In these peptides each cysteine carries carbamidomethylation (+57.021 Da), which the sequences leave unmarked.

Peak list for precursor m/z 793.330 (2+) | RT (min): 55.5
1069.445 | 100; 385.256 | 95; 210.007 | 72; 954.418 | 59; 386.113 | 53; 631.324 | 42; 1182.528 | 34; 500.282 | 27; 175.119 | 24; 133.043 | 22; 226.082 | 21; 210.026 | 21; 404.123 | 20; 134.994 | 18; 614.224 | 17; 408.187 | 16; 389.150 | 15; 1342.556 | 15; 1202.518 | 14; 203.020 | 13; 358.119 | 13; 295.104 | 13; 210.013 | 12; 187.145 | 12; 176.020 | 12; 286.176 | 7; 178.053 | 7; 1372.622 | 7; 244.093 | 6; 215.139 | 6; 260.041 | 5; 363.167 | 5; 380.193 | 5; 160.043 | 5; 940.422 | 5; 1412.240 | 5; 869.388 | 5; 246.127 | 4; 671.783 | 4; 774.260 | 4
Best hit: ENCLDCYMDPLR
P(correct): 0.99
Elemental formula: C64H100N18O23S3
Calculated monoisotopic mass: 1584.6371 Da
Source protein: TERF1-interacting nuclear factor 2 (TINF2, Q9BSI4)
Species: Homo sapiens
Marked peaks: y8 = 1069.445 | y3 = 385.256 | y7 = 954.418 | b3-H2O = 386.113 | y5 = 631.324 | y9 = 1182.528 | y4 = 500.282 | y1 = 175.119 | Imm-C(cam) = 133.043 | b2-H2O = 226.082 | b3 = 404.123 | b5-H2O = 614.224 | internal CLD = 389.150 | y10 = 1342.556 | b2 = 244.093 | y10++ = 671.783 | b6-H2O = 774.260

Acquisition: Source species: Homo sapiens. Experimental condition: strain: U2OS; material: cells; method: Q Exactive HF; fraction: F1. Peptides were generated by digestion with trypsin. Ion dissociation was performed by HCD.